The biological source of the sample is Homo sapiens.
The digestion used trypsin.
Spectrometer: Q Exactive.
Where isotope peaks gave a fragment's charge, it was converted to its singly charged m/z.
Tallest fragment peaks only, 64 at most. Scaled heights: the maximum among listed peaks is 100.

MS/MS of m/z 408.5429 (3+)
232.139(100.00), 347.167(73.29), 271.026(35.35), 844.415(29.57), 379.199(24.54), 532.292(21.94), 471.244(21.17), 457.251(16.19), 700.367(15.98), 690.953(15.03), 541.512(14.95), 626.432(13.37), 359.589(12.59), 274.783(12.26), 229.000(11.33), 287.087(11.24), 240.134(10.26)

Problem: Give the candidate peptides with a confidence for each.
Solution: GPAGPSGPAGKDGR, confident

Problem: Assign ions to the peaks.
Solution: {"y2": 232.139, "y3": 347.167, "y8(2+)": 379.199, "y4-18": 457.251, "y10(2+)": 471.244, "y5": 532.292, "y7": 700.367, "y9": 844.415}

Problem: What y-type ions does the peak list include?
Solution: y2, y3, y5, y7, y8, y9 and y10.

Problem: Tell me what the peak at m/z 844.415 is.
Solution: m/z 844.415 represents y9, namely the last 9 residues (SGPAGKDGR), charge 1+.